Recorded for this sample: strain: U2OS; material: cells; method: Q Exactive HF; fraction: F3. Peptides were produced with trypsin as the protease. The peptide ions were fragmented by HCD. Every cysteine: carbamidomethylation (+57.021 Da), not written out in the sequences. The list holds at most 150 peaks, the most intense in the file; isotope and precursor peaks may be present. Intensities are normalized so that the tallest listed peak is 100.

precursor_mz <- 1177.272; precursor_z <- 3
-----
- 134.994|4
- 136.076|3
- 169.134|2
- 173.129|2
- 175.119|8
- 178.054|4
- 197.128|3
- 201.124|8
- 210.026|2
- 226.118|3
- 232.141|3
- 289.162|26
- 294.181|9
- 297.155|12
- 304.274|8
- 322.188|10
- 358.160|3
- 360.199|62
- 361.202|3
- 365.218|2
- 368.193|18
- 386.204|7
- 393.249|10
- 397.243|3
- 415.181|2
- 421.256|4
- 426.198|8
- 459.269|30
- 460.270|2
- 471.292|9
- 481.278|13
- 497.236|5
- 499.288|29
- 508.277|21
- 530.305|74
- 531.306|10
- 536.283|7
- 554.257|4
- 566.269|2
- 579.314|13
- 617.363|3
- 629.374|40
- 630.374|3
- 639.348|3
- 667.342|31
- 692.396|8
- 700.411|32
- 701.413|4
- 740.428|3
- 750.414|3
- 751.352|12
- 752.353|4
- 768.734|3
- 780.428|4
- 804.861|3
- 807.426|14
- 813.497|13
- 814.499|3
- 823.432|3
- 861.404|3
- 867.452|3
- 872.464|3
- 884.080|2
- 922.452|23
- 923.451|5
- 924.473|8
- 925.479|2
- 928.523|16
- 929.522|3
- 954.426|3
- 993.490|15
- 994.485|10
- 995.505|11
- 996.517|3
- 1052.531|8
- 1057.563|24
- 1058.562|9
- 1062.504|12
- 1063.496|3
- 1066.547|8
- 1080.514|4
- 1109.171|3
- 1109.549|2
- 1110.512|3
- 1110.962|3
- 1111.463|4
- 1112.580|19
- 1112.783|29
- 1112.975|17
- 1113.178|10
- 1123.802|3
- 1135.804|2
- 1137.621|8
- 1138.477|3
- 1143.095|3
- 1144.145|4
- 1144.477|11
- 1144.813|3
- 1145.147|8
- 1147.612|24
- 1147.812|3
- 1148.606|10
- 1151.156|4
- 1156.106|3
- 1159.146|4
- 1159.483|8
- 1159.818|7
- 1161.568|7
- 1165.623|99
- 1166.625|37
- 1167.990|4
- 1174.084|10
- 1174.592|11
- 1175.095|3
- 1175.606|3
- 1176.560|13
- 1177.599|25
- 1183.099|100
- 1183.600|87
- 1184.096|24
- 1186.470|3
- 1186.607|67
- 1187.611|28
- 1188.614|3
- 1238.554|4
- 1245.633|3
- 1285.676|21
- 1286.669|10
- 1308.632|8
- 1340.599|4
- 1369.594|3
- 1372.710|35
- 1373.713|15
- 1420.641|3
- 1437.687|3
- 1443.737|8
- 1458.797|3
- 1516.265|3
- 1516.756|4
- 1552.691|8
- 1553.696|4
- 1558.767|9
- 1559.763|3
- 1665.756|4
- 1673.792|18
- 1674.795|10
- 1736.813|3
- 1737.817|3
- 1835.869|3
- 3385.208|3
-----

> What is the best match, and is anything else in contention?
LSAAGVPQAEAGLPPVVDAIDDASVEEDLAVAVAGGR
Probability: 99%

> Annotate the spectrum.
175.119  y1
232.141  y2
289.162  y3
360.199  y4
459.269  y5
530.305  y6
629.374  y7
700.411  y8
813.497  y9
928.523  y10
1057.563  y11
1186.607  y12
1285.676  y13
1372.710  y14
1443.737  y15
1558.767  y16
1673.792  y17
1183.099  y24 2+
1516.265  y31 2+
201.124  b2
499.288  b6
924.473  b10
1052.531  b12
1165.623  b13
1458.797  b16
1174.084  y24-H2O 2+
481.278  b6-H2O
1147.612  b13-H2O
173.129  a2
471.292  a6
1137.621  a13
169.134  int. VP-CO
197.128  int. VP
226.118  int. PQ
294.181  int. PPV
297.155  int. PQA
358.160  int. VEE
365.218  int. GLPP
393.249  int. PPVV
415.181  int. DAID
426.198  int. PQAE
497.236  int. PQAEA
508.277  int. PPVVD
554.257  int. PQAEAG
579.314  int. PPVVDA
361.202  y4 iso1
460.270  y5 iso1
531.306  y6 iso1
630.374  y7 iso1
701.413  y8 iso1
814.499  y9 iso1
925.479  b10 iso1
929.522  y10 iso1
1058.562  y11 iso1
1148.606  b13-H2O iso1
1166.625  b13 iso1
1174.592  y24-H2O 2+ iso1
1175.095  y24-H2O 2+ iso2
1175.606  y24-H2O 2+ iso3
1183.600  y24 2+ iso1
1184.096  y24 2+ iso2
1187.611  y12 iso1
1188.614  y12 iso2
1286.669  y13 iso1
1373.713  y14 iso1
1516.756  y31 2+ iso1
1559.763  y16 iso1
1674.795  y17 iso1

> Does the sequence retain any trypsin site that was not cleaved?
No.

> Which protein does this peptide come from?
Cysteine/serine-rich nuclear protein 1 (CSRNP1, Q96S65), residues 156 to 192.

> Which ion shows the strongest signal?
mz=1183.099; ion=y24 2+; description=the last 24 residues (PPVVDAIDDASVEEDLAVAVAGGR), charge 2+

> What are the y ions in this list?
y1, y2, y3, y4, y5, y6, y7, y8, y9, y10, y11, y12, y13, y14, y15, y16, y17, y24 and y31.